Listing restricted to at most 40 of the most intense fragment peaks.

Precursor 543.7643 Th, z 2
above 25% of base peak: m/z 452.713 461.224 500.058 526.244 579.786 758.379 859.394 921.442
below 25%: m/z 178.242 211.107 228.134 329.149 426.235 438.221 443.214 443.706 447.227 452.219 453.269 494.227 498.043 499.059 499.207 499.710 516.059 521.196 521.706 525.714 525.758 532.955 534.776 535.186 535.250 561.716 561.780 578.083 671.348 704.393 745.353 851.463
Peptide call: VQNKNSSYF
Probability: 0.99
Competing matches: -
Chemical formula: C48H71N13O16; Calculated mass: 1085.5142 Da; Intensity explained: 44%; Backbone bonds with an ion: 6 of 8; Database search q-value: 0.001; Observed mass: 1085.514 Da; Stretches of unproven order: K4-S6
Peak annotations: 329.149 = y2 +YF; 745.353 = y6; 859.394 = y7 +N; 494.227 = y8^2 +Q; 228.134 = b2 +VQ; 671.348 = b6; 758.379 = b7 +S; 921.442 = b8 +Y; 461.224 = b8^2; 211.107 = b2-NH3; 452.219 = b8-H2O^2; 452.713 = b8-NH3^2; 535.250 = precursor-NH3^2

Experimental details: Source organism: Homo sapiens. The sample: material: kidney tumor tissue; clinical group: clear cell renal cell carcinoma. There was no protease digestion in this experiment. Which instrument and fragmentation? LTQ Orbitrap and CID.